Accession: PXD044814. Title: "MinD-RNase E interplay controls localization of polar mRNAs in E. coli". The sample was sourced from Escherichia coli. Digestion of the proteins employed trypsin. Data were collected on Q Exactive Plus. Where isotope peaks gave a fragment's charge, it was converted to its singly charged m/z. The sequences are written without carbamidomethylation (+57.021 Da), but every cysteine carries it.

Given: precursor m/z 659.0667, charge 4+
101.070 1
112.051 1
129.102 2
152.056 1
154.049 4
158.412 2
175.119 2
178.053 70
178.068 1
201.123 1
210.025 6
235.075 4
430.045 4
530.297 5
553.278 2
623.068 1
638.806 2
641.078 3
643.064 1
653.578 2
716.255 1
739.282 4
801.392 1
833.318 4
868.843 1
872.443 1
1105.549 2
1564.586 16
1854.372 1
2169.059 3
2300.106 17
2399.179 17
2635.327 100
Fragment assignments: 175.12 -> y(1), 2169.06 -> y(20), 2300.11 -> y(21), 2399.18 -> y(22), 235.08 -> b(2), 643.06 -> parent-CH4SO^4+, 101.07 -> immonium Q
Candidate sequences:
- SM[Oxidation]VMTEAQKESTAYHEAGHAIIGR | weak, 60%